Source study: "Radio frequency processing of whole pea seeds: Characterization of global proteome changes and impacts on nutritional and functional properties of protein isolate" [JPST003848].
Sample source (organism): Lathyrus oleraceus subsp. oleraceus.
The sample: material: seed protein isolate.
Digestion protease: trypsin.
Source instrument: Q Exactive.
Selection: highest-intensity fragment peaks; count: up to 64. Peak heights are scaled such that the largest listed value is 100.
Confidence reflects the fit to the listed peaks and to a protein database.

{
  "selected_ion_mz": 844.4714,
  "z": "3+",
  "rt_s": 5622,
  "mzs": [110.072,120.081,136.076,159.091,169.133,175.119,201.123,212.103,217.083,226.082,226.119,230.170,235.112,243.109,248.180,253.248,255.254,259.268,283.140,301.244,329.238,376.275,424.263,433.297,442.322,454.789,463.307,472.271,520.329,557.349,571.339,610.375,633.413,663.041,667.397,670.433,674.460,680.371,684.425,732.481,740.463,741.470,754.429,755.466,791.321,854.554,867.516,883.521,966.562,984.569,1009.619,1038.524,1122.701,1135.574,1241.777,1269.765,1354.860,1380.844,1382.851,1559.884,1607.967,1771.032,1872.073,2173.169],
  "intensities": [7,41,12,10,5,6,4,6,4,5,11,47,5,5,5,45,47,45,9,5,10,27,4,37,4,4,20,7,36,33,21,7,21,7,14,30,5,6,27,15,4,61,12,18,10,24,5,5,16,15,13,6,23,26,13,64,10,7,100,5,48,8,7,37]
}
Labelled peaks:
mz,ion
175.12,y1
680.37,y6
1038.52,y10
1135.57,y11
472.27,b3
571.34,b4
684.43,b5
755.47,b6
883.52,b7
984.57,b8
667.40,b5-NH3
966.56,b8-H2O
120.08,imm. F
159.09,imm. W
230.17,whole tag
Possible peptides:
* [+229.1629]-GANVLAQTLLWPGVSDLTGSFR - 90%
Mods: a TMT 6/10/11-plex tag on the N-terminus
Error: +7.0 ppm
Share of listed intensity explained: 22%
Bonds covered: 10 of 21
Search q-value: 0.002
Order taken from the database: G1-N3, L9-W11, G13-D16, L17-F21
Probably co-isolated: [+229.1629]-SK[+229.1629]PHTLFLPQYTDADFILVVLSGK[+229.1629] (4+, m/z 845.00): y1 376.28, y2 433.30, y3 520.33, y4 633.41, b2 674.46, y5 732.48, b5 1009.62, b6 1122.70, b7 1269.77, b8 1382.85, b10 1607.97, b11 1771.03, b12 1872.07, b15 2173.17